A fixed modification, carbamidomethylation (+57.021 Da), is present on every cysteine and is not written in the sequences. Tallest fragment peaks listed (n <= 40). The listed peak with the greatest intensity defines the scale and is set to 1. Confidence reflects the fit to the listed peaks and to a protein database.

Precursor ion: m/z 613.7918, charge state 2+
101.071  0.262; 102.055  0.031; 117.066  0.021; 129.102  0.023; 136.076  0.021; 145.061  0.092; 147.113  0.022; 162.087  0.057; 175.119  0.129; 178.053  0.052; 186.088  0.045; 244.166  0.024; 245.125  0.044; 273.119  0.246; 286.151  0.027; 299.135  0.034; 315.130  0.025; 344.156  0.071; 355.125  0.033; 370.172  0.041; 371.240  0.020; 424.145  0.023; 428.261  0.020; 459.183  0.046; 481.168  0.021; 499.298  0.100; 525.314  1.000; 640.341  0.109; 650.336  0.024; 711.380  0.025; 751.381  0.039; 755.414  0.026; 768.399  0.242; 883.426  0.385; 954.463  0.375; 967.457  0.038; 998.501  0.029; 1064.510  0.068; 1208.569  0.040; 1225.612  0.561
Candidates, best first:
- SGQADGADPGPVR, probability 99%
Modified residues: none; Formula: C49H79N17O20; Theoretical neutral mass: 1225.5687 Da; Precursor error: +0.3 ppm; Matched intensity: 72%; Cleavages seen: 10 of 12; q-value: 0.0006; Observed mass: 1225.569 Da; Order taken from the database: S1-G2, P11-V12
Fragment assignments: y(1) = 175.12, y(3) = 371.24, y(4) = 428.26, y(5) = 525.31, y(6) = 640.34, y(7) = 711.38, y(8) = 768.40, y(9) = 883.43, y(10) = 954.46, b(2) = 145.06, b(3) = 273.12, b(4) = 344.16, b(5) = 459.18, y(11)-18 = 1064.51, a(2) = 117.07, a(3) = 245.13, int. GQ = 186.09, int. QAD = 315.13, Imm-Q = 101.07

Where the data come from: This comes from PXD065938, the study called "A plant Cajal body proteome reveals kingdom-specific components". Organism(s): Nicotiana benthamiana. Sample conditions: material: leaf nuclear fractions and isolated Cajal bodies; extract: fluorescence-activated sorted nuclei and particles, crosslink reversed; method: label-free, Orbitrap Exploris 480, top20 HCD; pooled peak list. Proteins were cut into peptides with trypsin. These are deconvoluted peaks, so an ion of higher charge, the precursor included, can appear at its 1+ m/z.